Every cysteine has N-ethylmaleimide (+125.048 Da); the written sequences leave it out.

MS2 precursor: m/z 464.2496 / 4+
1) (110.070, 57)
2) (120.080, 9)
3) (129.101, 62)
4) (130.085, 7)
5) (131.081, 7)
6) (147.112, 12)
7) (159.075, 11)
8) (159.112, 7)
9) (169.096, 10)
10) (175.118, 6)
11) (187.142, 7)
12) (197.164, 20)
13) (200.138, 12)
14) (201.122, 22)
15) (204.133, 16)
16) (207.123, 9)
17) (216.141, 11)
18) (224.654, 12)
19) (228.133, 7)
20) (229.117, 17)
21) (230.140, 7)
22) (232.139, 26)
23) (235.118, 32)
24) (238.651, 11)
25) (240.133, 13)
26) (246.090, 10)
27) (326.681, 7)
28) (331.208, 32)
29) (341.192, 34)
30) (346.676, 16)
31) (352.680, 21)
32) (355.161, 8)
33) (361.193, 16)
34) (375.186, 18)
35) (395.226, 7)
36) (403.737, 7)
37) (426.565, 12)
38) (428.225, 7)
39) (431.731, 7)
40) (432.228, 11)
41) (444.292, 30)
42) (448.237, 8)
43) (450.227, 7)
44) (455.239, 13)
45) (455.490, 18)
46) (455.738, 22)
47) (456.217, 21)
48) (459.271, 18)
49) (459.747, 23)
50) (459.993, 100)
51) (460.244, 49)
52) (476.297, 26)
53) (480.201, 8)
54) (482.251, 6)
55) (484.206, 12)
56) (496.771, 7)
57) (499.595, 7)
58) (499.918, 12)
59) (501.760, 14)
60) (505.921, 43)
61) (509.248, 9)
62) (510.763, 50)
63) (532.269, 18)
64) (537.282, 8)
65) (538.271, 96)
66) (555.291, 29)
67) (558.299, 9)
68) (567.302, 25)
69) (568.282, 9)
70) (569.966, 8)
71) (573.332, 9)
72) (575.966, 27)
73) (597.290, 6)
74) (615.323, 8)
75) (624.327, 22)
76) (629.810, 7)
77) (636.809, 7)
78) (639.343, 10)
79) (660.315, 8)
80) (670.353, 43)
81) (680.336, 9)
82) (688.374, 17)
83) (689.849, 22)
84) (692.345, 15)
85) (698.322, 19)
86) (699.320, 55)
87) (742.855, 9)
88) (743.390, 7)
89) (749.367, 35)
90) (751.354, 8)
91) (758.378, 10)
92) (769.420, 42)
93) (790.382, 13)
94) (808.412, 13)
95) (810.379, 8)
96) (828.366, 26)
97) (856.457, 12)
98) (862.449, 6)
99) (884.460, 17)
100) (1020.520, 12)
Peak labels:
- p-NH3++++, 459.993
- y15+++, 538.271
- y1-H2O, 129.101
- Imm-H, 110.070
- y10++, 510.763
- p-NH3++++ isotope, 460.244
- y14+++, 505.921
- y7, 749.367
- y3, 341.192
- PH internal, 235.118
- y5, 555.291
- y16+++, 575.966
- b4, 476.297
- y11++, 567.302
- p-H2O++++, 459.747
- y13++, 689.849
- y12++, 624.327
- y4, 456.217
- b6-NH3++, 352.680
- y7++, 375.186
- b4-NH3, 459.271
- b6++, 361.193
- y2, 204.133
- y6++, 346.676
- y6, 692.345
- y10-H2O++, 501.760
- y10, 1020.520
- NI-CO internal, 200.138
- y1, 147.112
- b4++, 238.651
- y16++++, 432.228
- GT internal, 159.075
- y14++, 758.378
- MN internal, 246.090
- y11-H2O++, 558.299
- PH-CO internal, 207.123
- y5-H2O, 537.282
- b16+++, 569.966
- PHMN internal, 480.201
- y12-H2O++, 615.323
- y8++, 431.731
- NI internal, 228.133
- y1-NH3, 130.085
- b9++, 496.771
- b4-NH3++, 230.140
- GT-CO internal, 131.081
- y9++, 482.251
- y8, 862.449
Top hit: KLPHMNIGTIGHVDHGK (confidence 99%)
Chemical formula: C81H132N26O22S | Calculated mass: 1852.9730 Da | Precursor mass error: -2.0 ppm | Bond coverage: 16 of 16 | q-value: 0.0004 | Residues whose order the peaks leave open: none

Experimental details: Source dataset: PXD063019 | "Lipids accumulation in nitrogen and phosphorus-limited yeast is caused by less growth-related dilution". The study's record names Yarrowia lipolytica and Rhodotorula toruloides. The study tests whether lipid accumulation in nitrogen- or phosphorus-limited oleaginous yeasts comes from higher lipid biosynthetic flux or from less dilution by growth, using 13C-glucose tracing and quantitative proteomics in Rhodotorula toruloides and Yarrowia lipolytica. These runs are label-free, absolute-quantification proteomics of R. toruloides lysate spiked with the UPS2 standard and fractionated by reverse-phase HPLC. Sample details: strain: IFO0880; material: cells; method: label-free data-dependent acquisition, Orbitrap Fusion Lumos. The proteins underwent trypsin digestion. Fragmentation | HCD.